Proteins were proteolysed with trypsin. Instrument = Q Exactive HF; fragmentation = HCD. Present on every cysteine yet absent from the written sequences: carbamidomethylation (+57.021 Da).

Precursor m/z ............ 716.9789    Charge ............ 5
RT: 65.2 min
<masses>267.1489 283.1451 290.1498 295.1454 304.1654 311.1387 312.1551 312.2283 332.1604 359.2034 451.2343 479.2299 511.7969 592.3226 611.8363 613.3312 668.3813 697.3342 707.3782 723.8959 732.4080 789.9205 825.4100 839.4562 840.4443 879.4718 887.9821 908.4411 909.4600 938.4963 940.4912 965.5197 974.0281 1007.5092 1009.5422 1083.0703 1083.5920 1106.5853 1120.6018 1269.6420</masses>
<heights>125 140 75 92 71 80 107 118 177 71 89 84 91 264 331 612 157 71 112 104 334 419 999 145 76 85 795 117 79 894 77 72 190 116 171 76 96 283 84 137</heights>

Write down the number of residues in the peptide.
Residues: 32.

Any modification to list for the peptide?
No.

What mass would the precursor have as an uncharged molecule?
3579.858 Da, the result of (m/z minus 1.00728) times 5.

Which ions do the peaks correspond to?
| m/z | ion |
|---|---|
| 359.2034 | y3 |
| 511.7969 | y9^2 |
| 611.8363 | y11^2 |
| 668.3813 | y12^2 |
| 732.4080 | y13^2 |
| 789.9205 | y14^2 |
| 839.4562 | y15^2 |
| 887.9821 | y16^2 |
| 592.3226 | y16^3 |
| 974.0281 | y18^2 |
| 1009.5422 | y19^2 |
| 1083.0703 | y20^2 |
| 613.3312 | b5 |
| 825.4100 | b7 |
| 938.4963 | b8 |
| 1106.5853 | b10 |
| 1269.6420 | b11 |
| 723.8959 | y13-NH3^2 |
| 879.4718 | y16-NH3^2 |
| 965.5197 | y18-NH3^2 |
| 267.1489 | internal FF-CO |
| 283.1451 | internal YF-CO |
| 290.1498 | internal FAA |
| 295.1454 | internal FF |
| 311.1387 | internal YF |
| 312.1551 | internal PVD |
| 332.1604 | internal PAY |
| 479.2299 | internal PAYF |
| 697.3342 | internal PAYFFA |

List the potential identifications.
RLVEDPDLPAYFFAATPVDQLAELHLGSRPSR - 0.99

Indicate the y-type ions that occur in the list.
y3, y9, y11, y12, y13, y14, y15, y16, y18, y19 and y20.